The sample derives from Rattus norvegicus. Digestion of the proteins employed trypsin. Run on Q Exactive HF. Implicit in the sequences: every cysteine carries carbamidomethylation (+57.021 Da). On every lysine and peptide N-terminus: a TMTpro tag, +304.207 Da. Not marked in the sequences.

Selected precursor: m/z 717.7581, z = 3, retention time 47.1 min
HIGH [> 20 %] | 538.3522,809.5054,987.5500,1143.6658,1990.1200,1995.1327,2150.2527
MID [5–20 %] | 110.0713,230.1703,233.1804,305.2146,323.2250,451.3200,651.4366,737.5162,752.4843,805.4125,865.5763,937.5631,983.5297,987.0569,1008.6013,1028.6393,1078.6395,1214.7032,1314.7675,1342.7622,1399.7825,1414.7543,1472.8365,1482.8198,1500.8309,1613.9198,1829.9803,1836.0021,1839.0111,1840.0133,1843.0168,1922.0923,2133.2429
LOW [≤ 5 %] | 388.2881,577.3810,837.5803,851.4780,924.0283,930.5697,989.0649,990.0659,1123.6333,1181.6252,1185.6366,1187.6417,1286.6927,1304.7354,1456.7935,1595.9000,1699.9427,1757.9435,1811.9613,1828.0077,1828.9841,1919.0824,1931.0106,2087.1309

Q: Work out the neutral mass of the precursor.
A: 2150.252 Da, from (m/z − 1.00728) × 3.

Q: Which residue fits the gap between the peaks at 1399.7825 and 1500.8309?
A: The step is 101.0484; threonine (T) has residue mass 101.0477 and matches it.

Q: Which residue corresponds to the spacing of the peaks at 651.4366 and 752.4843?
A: Subtraction gives 101.0477, which matches the residue mass of threonine (T) (101.0477).

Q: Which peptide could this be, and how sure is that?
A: KGAYDAQGTLSK
P(correct): 99%
Alternative assignments: none

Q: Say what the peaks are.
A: {"305.2146": "tag ion", "451.3200": "y1", "538.3522": "y2", "651.4366": "y3", "737.5162": "b1", "752.4843": "y4", "809.5054": "y5", "837.5803": "a3", "865.5763": "b3", "937.5631": "y6", "1008.6013": "y7", "1028.6393": "b4", "1123.6333": "y8", "1143.6658": "b5", "1214.7032": "b6", "1286.6927": "y9", "1314.7675": "a7", "1342.7622": "b7", "1399.7825": "b8", "1414.7543": "y11", "1472.8365": "a9", "1482.8198": "b9-H2O", "1500.8309": "b9", "1595.9000": "b10-H2O", "1613.9198": "b10"}

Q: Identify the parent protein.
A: Myelin basic protein (Mbp, P02688), residues 166 to 177.

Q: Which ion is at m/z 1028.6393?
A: Ion b4 is the peak at m/z 1028.6393: the first 4 residues (KGAY), charge 1+.